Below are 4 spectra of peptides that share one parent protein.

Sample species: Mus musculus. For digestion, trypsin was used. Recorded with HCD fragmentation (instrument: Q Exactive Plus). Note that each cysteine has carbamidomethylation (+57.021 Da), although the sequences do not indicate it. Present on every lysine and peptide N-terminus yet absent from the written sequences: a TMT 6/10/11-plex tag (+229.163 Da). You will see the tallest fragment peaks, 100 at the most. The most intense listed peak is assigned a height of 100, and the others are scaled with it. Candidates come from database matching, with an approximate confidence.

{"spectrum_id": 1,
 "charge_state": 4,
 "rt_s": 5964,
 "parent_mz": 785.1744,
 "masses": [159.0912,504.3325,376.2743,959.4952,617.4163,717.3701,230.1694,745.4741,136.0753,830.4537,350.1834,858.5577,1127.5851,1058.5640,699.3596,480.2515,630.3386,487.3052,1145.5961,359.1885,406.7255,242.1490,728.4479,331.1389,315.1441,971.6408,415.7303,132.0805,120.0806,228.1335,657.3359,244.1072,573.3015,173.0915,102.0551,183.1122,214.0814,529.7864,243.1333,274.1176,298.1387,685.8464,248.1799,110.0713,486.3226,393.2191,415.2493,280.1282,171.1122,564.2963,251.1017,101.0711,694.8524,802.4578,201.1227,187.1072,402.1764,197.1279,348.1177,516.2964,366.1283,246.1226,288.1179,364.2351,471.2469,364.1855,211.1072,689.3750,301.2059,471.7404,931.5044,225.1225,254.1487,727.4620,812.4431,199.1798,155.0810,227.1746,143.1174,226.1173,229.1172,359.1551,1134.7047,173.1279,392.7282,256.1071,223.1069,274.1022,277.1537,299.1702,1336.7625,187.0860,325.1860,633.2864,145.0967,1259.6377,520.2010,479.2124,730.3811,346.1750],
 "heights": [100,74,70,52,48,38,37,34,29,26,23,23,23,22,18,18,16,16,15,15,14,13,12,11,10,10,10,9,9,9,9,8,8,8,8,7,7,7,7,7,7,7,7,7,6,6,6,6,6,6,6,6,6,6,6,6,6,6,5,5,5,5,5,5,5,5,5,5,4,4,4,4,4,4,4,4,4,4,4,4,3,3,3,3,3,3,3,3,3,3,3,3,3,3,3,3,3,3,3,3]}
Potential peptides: {"ANTNSLEVSWGAVATADSYLLQLQK": "99%"}
Annotation: imm W at 159.0912, y2 at 504.3325, y1 at 376.2743, b7 at 959.4952, y3 at 617.4163, b5 at 717.3701, cleaved tag at 230.1694, y4 at 745.4741, imm Y at 136.0753, b6 at 830.4537, y5 at 858.5577, b9-H2O at 1127.5851, b8 at 1058.5640, b5-H2O at 699.3596, b4 at 630.3386, y2-NH3 at 487.3052, b9 at 1145.5961, internal-LQ at 242.1490, y4-NH3 at 728.4479, internal-SWG at 331.1389, internal-WGA at 315.1441, y6 at 971.6408, internal-GAV at 228.1335, internal-WG at 244.1072, internal-AT at 173.0915, imm E at 102.0551, internal-SL-H2O at 183.1122, internal-LE at 243.1333, internal-SW at 274.1176, y6²⁺ at 486.3226, b2 at 415.2493, internal-AV at 171.1122, internal-SY at 251.1017, imm Q at 101.0711, a6 at 802.4578, internal-SL at 201.1227, internal-VS at 187.1072, internal-SWGA at 402.1764, internal-DSY-H2O at 348.1177, b3 at 516.2964, internal-DSY at 366.1283, internal-SW-CO at 246.1226, internal-TAD at 288.1179, internal-SYL at 364.1855, internal-EV-H2O at 211.1072, a5 at 689.3750, b1 at 301.2059, a7 at 931.5044, internal-LE-H2O at 225.1225, y4-H2O at 727.4620, b6-H2O at 812.4431, internal-LL-CO at 199.1798, internal-AT-H2O at 155.0810, internal-LL at 227.1746, internal-AV-CO at 143.1174, internal-EV at 229.1172, internal-ATAD at 359.1551, y7 at 1134.7047, internal-SL-CO at 173.1279, internal-SW-H2O at 256.1071, internal-SY-CO at 223.1069, internal-ADS at 274.1022, internal-YL at 277.1537, internal-GAVA at 299.1702, y9 at 1336.7625, internal-AT-CO at 145.0967, internal-DSYL at 479.2124, internal-SYL-H2O at 346.1750

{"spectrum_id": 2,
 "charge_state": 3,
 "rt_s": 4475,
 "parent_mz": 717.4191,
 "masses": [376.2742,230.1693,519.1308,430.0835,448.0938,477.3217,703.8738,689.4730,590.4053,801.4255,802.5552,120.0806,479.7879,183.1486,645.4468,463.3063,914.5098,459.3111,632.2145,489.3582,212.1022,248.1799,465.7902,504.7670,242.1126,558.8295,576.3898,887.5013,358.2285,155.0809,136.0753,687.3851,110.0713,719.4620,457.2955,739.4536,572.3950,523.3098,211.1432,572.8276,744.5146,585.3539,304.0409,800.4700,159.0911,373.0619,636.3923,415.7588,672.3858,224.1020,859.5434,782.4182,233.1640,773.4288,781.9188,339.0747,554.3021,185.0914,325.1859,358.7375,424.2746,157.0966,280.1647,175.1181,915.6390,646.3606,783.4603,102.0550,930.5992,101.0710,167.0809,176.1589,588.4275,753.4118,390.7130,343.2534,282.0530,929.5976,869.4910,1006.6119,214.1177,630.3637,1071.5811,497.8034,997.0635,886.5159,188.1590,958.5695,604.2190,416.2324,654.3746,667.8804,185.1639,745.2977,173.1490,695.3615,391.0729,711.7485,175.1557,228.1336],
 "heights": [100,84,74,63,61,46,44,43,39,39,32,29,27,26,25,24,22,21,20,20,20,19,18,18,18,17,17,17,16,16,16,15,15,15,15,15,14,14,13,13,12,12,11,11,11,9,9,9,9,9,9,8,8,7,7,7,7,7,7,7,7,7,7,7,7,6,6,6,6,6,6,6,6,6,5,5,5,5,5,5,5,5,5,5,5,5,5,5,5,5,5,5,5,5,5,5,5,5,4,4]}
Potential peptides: {"KENQWFDVGVIK": "99%"}
Annotation: y1 at 376.2742, cleaved tag at 230.1693, b7²⁺ at 703.8738, imm F at 120.0806, b4²⁺ at 479.7879, y4 at 645.4468, y2 at 489.3582, b5²⁺ at 572.8276, y5 at 744.5146, imm W at 159.0911, b3²⁺ at 415.7588, y6 at 859.5434, y11²⁺ at 782.4182, b9²⁺ at 781.9188, b2²⁺ at 358.7375, b6²⁺ at 646.3606, imm E at 102.0550, imm Q at 101.0710, y3 at 588.4275, b8²⁺ at 753.4118, y7 at 1006.6119, b4 at 958.5695, b7-NH3²⁺ at 695.3615, prec-NH3³⁺ at 711.7485

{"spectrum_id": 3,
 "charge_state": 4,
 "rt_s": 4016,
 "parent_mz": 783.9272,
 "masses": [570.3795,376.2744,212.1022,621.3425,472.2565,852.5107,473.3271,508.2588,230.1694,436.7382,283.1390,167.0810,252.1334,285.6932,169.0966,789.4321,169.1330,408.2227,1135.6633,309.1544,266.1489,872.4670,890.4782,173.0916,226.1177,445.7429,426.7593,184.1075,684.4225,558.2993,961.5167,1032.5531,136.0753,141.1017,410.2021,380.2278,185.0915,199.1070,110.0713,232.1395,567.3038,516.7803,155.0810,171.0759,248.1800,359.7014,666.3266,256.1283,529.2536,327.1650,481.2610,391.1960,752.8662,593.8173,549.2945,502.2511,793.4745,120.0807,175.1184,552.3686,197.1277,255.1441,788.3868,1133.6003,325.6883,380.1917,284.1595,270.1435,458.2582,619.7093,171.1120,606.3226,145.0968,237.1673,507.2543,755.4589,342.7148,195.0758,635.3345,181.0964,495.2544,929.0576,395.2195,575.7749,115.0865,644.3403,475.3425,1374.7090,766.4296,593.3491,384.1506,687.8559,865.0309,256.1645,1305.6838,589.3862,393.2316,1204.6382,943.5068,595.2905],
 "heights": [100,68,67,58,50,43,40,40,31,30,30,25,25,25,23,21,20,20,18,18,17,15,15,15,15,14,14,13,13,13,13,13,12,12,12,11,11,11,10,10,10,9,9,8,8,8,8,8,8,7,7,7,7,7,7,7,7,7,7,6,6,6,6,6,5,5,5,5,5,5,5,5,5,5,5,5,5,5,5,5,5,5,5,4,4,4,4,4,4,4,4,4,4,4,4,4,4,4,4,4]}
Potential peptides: {"YDIPATAATATSPTPNPVPSVPANPPK": "99%"}
Annotation: y3 at 570.3795, y1 at 376.2744, internal-PN at 212.1022, b3 at 621.3425, y6 at 852.5107, y2 at 473.3271, b2 at 508.2588, cleaved tag at 230.1694, internal-PAN at 283.1390, internal-SP-H2O at 167.0810, internal-PAT-H2O at 252.1334, y3²⁺ at 285.6932, internal-PA at 169.0966, b5 at 789.4321, internal-PV-CO at 169.1330, internal-PNPV at 408.2227, y9 at 1135.6633, internal-PNP at 309.1544, internal-VPS-H2O at 266.1489, b6-H2O at 872.4670, b6 at 890.4782, internal-AT at 173.0916, y6²⁺ at 426.7593, internal-PN-CO at 184.1075, y4 at 684.4225, b7 at 961.5167, b8 at 1032.5531, imm Y at 136.0753, internal-PA-CO at 141.1017, internal-PTPN at 410.2021, internal-SP at 185.0915, internal-PT at 199.1070, internal-AT-H2O at 155.0810, y3-H2O at 552.3686, internal-PV at 197.1277, b9 at 1133.6003, internal-PANP at 380.1917, internal-VPS at 284.1595, internal-PAT at 270.1435, internal-PT-CO at 171.1120, internal-PTPNPV at 606.3226, internal-AT-CO at 145.0968, y2²⁺ at 237.1673, internal-PTPNP at 507.2543, y5 at 755.4589, y4²⁺ at 342.7148, internal-PT-H2O at 181.0964, b12-H2O at 1374.7090, a3 at 593.3491, b11 at 1305.6838, b1 at 393.2316, b10 at 1204.6382, b7-H2O at 943.5068

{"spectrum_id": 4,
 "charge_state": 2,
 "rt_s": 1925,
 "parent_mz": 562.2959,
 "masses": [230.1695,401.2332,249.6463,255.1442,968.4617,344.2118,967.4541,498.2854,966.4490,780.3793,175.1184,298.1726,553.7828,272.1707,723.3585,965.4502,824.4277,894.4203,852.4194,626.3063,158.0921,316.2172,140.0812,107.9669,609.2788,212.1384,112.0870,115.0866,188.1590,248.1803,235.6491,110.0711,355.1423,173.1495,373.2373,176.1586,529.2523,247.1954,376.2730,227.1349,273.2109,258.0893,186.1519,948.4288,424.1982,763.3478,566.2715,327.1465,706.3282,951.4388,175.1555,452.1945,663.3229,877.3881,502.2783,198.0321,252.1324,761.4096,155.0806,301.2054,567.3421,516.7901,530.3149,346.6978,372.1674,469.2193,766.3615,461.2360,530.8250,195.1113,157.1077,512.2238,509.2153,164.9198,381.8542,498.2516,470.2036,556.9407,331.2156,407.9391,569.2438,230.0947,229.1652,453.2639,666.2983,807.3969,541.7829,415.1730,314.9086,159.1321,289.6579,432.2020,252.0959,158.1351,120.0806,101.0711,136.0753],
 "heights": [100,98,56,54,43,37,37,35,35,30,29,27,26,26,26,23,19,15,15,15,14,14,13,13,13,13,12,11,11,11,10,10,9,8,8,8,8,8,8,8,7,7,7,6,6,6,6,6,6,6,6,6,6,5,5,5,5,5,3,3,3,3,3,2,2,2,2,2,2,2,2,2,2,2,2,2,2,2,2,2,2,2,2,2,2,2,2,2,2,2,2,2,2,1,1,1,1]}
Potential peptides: {"NGPPPCPR": "99%"}
Annotation: cleaved tag at 230.1695, b2 at 401.2332, y2-NH3 at 255.1442, b1 at 344.2118, b3 at 498.2854, y7 at 780.3793, y1 at 175.1184, prec-NH3²⁺ at 553.7828, y2 at 272.1707, y6 at 723.3585, a6 at 824.4277, b6 at 852.4194, y5 at 626.3063, y1-NH3 at 158.0921, a1 at 316.2172, y5-NH3 at 609.2788, imm R-NH3 at 112.0870, internal-PPC at 355.1423, a2 at 373.2373, y4 at 529.2523, internal-PC at 258.0893, y7-NH3 at 763.3478, y6-NH3 at 706.3282, internal-PPPC at 452.1945, internal-GPP at 252.1324, internal-GP at 155.0806, internal-PP at 195.1113, y1-H2O at 157.1077, y4-NH3 at 512.2238, internal-PC-CO at 230.0947, y3-NH3 at 415.1730, y3 at 432.2020

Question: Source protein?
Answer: Host cell factor 1 (Hcfc1, Q61191).